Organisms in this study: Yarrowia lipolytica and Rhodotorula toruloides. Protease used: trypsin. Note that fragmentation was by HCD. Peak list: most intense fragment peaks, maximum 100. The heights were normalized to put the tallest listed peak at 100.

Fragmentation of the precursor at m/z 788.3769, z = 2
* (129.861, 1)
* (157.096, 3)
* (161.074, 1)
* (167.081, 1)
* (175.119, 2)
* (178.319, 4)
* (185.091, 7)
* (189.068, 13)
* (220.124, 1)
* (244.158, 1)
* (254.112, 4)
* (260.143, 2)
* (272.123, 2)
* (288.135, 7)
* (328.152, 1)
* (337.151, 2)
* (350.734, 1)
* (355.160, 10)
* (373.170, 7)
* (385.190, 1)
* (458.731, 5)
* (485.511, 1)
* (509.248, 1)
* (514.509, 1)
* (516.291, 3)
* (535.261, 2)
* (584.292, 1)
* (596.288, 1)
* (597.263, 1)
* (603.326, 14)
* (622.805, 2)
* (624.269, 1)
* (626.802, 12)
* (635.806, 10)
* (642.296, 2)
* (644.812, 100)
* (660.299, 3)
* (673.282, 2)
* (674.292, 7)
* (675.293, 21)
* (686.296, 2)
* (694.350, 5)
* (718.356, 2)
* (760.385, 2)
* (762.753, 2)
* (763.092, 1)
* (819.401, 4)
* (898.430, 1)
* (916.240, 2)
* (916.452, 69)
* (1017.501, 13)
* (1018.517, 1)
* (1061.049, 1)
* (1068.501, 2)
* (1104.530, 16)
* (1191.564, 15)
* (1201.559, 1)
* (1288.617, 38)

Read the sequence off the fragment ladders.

The precursor m/z of 788.3769 at charge 2+ translates to a neutral mass of 1574.739 Da.

y ions, from the C-terminus, starting at water plus a proton (19.018):
y1 175.119: +156.101 = R
y(n) 516.291: +341.172 = a gap of unknown composition
y(n) 603.326: +87.035 = S
y(n) 718.356: +115.030 = D
y(n) 819.401: +101.045 = T
y(n) 916.452: +97.051 = P
y(n) 1017.501: +101.049 = T
y(n) 1104.530: +87.029 = S
y(n) 1191.564: +87.034 = S
y(n) 1288.617: +97.053 = P
The gap from the last y ion to the whole peptide (MH+) is 287.13, which corresponds to tentatively M + R, or T + W, order unknown

The b ions, taken from the N-terminus, build up from a proton (1.007):
b2 189.068: +188.061 = tentatively G + M, or S + T, order unknown
b3 288.135: +99.067 = V
b4 385.190: +97.055 = P
b(n) 660.299: +275.109 = tentatively F + Q, or M(+15.99) + Q, order unknown

That gives [188.061 Da]VPSSTPTDS[341.172 Da]R; these steps do not settle the rest.

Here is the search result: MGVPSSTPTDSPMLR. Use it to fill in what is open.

The gap of 188.061 is MG, calculated 188.062.
The gap of 341.172 is PML, calculated 341.177.
Its calculated mass is 1574.743 Da, and the precursor gives 1574.739.

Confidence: confident, 99%
Annotated peaks: y12^2 = 644.812, y8 = 916.452, y12 = 1288.617, y10 = 1104.530, y11 = 1191.564, y5 = 603.326, b2 = 189.068, y9 = 1017.501, y12-H2O^2 = 635.806, internal PS = 185.091, b3 = 288.135, internal PSST = 373.170, y13^2 = 694.350, y8^2 = 458.731, internal PSS-H2O = 254.112, y7 = 819.401, y4 = 516.291, b7 = 660.299, internal GV = 157.096, a3 = 260.143, internal PSS = 272.123, y6 = 718.356, y1 = 175.119, b7-H2O = 642.296, b4 = 385.190, y11^2 = 596.288, a2 = 161.074, y9^2 = 509.248, internal PS-H2O = 167.081